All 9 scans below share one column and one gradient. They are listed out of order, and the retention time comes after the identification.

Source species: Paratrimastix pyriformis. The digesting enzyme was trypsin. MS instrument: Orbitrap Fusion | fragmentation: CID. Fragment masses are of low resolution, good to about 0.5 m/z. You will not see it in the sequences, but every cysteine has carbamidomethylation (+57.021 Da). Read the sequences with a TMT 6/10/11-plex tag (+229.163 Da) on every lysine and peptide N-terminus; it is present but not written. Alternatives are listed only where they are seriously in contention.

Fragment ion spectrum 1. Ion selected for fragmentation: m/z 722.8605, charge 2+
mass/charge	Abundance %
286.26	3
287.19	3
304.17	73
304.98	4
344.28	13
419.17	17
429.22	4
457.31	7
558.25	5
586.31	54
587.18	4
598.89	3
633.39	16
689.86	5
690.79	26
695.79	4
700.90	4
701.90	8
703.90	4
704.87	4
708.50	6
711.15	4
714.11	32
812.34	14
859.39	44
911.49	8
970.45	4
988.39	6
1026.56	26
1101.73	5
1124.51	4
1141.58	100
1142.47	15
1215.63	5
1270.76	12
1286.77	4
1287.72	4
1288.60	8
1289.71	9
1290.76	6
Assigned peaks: 304.17 y2 | 419.17 y3 | 633.39 y5 | 859.39 y7 | 988.39 y8 | 344.28 b1 | 457.31 b2 | 586.31 b3 | 812.34 b5 | 911.49 b6 | 1026.56 b7 | 1141.58 b8 | 1270.76 b9 | 286.26 y2-H2O | 970.45 y8-H2O | 1124.51 b8-NH3 | 429.22 a2 | 558.25 a3 | 714.11 prec-H2O++ | 587.18 b3 isotope | 1142.47 b8 isotope
First choice: NLEPEVDDER (near certain, 99%)
Elution time: 66.0 minutes

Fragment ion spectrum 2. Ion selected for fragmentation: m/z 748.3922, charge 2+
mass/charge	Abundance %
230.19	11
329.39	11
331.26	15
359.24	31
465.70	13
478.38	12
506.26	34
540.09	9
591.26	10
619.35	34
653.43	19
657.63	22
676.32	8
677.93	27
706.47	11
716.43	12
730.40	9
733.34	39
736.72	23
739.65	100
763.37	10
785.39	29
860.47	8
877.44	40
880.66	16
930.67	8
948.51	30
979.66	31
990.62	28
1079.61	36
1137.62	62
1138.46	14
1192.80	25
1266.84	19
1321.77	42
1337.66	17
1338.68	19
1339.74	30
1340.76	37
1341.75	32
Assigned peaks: 676.32 y5 | 763.37 y6 | 877.44 y7 | 990.62 y8 | 1137.62 y9 | 359.24 b1 | 506.26 b2 | 619.35 b3 | 733.34 b4 | 948.51 b6 | 1079.61 b7 | 1321.77 b9 | 860.47 y7-NH3 | 716.43 b4-NH3 | 331.26 a1 | 478.38 a2 | 591.26 a3 | 739.65 prec-H2O++ | 1138.46 y9 isotope
First choice: EFINSQMLER (near certain, 99%)
Elution time: 96.4 minutes

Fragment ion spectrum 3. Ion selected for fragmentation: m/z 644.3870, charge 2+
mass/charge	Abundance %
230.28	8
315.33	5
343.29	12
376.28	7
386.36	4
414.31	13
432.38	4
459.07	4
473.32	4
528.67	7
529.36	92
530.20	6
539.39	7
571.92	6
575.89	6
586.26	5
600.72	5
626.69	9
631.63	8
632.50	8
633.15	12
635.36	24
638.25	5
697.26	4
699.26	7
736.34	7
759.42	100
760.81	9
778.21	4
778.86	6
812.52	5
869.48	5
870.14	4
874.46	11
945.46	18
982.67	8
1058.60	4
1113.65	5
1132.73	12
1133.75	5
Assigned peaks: 759.42 y7 | 874.46 y8 | 945.46 y9 | 473.32 y9++ | 343.29 b1 | 414.31 b2 | 529.36 b3 | 586.26 b4 | 812.52 b6 | 869.48 b7 | 982.67 b8 | 1113.65 b9 | 315.33 a1 | 386.36 a2 | 635.36 prec-H2O++ | 530.20 b3 isotope
First choice: LADGLLGLMR (near certain, 99%)
Elution time: 136.7 minutes

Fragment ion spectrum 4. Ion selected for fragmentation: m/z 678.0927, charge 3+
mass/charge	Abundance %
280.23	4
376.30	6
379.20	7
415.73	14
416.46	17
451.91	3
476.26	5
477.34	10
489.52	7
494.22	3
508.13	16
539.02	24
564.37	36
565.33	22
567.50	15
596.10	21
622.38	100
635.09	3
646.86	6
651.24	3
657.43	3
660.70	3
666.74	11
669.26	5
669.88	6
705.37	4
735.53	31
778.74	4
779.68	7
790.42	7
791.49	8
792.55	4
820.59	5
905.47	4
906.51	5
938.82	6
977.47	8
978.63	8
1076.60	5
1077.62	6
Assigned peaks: 376.30 y1 | 477.34 y2 | 564.37 y3 | 790.42 y5 | 905.47 y6 | 415.73 b3++ | 508.13 b5++ | 778.74 b10++
First choice: KQDALLDLISTK (near certain, 99%)
Elution time: 118.9 minutes

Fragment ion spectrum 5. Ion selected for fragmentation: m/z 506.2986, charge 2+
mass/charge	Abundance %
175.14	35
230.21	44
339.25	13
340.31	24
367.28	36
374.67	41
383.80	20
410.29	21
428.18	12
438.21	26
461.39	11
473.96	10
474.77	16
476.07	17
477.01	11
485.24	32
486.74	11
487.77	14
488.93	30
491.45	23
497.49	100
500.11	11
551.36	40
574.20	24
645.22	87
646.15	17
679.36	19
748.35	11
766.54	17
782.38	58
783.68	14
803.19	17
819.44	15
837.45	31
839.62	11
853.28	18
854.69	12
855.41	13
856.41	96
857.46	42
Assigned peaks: 175.14 y1 | 461.39 y4 | 574.20 y5 | 645.22 y6 | 367.28 b1 | 438.21 b2 | 551.36 b3 | 679.36 b4 | 340.31 b4++ | 766.54 b5 | 383.80 b5++ | 837.45 b6 | 748.35 b5-H2O | 819.44 b6-H2O | 339.25 a1 | 410.29 a2 | 497.49 prec-H2O++ | 646.15 y6 isotope
First choice: HAIQSAR (near certain, 99%)
Elution time: 24.8 minutes

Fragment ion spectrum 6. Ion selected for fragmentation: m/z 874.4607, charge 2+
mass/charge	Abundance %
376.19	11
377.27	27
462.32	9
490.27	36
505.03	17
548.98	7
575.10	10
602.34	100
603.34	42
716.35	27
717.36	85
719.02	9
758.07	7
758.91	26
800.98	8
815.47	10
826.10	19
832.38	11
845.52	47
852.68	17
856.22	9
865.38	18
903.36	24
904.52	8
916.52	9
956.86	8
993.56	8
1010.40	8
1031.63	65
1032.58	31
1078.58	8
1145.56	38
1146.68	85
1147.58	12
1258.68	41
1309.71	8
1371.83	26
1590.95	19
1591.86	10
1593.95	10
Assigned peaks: 602.34 y4 | 717.36 y5 | 832.38 y6 | 903.36 y7 | 1145.56 y9 | 1258.68 y10 | 1371.83 y11 | 377.27 b1 | 490.27 b2 | 716.35 b4 | 845.52 b5 | 916.52 b6 | 1031.63 b7 | 1146.68 b8 | 1309.71 b9 | 815.47 y6-NH3 | 462.32 a2 | 865.38 prec-H2O++ | 904.52 y7 isotope | 1147.58 b8 isotope
First choice: FLLLEADDYTYR (near certain, 99%)
Elution time: 138.5 minutes

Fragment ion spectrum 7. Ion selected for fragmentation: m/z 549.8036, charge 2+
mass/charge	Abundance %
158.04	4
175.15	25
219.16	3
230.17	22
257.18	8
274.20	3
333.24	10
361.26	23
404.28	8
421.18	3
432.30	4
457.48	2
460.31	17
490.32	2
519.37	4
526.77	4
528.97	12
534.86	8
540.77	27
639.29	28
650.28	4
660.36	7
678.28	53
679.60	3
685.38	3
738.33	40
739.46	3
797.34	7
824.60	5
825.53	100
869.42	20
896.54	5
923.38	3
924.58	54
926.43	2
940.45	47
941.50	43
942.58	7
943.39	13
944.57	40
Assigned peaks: 175.15 y1 | 274.20 y2 | 421.18 y3 | 639.29 y5 | 738.33 y6 | 361.26 b1 | 460.31 b2 | 678.28 b4 | 825.53 b5 | 924.58 b6 | 158.04 y1-NH3 | 257.18 y2-NH3 | 404.28 y3-NH3 | 660.36 b4-H2O | 333.24 a1 | 432.30 a2 | 519.37 a3 | 896.54 a6 | 540.77 prec-H2O++ | 739.46 y6 isotope
First choice: MVSMFVR (near certain, 98%)
Elution time: 99.7 minutes

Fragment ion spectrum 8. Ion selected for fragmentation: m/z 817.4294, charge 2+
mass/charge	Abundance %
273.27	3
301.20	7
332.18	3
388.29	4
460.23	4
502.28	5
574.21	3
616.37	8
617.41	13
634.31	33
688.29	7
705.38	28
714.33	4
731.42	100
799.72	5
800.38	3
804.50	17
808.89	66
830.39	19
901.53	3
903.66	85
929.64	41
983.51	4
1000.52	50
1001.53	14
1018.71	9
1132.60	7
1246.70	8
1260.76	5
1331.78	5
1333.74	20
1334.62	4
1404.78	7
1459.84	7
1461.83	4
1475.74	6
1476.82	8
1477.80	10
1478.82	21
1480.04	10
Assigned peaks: 634.31 y5 | 705.38 y6 | 804.50 y7 | 903.66 y8 | 1018.71 y9 | 1132.60 y10 | 1246.70 y11 | 1333.74 y12 | 301.20 b1 | 388.29 b2 | 502.28 b3 | 731.42 b5 | 830.39 b6 | 929.64 b7 | 1000.52 b8 | 1260.76 b10 | 1331.78 b11 | 1459.84 b12 | 617.41 y5-NH3 | 714.33 b5-NH3 | 983.51 b8-NH3 | 273.27 a1 | 901.53 a7 | 808.89 prec-H2O++ | 1334.62 y12 isotope
First choice: ASNNDVVAPYAQR (near certain, 99%)
Elution time: 63.6 minutes

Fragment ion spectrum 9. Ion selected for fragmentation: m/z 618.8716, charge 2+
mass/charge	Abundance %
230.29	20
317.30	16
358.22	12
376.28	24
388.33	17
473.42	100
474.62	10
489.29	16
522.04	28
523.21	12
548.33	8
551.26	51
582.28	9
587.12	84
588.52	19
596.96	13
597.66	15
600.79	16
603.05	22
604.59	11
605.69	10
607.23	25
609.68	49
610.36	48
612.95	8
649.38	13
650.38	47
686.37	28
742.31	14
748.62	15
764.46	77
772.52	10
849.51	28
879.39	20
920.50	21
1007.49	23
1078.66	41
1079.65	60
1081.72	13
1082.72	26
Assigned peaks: 376.28 y1 | 548.33 y3 | 649.38 y4 | 748.62 y5 | 879.39 y6 | 358.22 b1 | 489.29 b2 | 588.52 b3 | 772.52 b5-H2O | 609.68 prec-H2O++
First choice: QMVTTAK (near certain, 98%)
Elution time: 58.5 minutes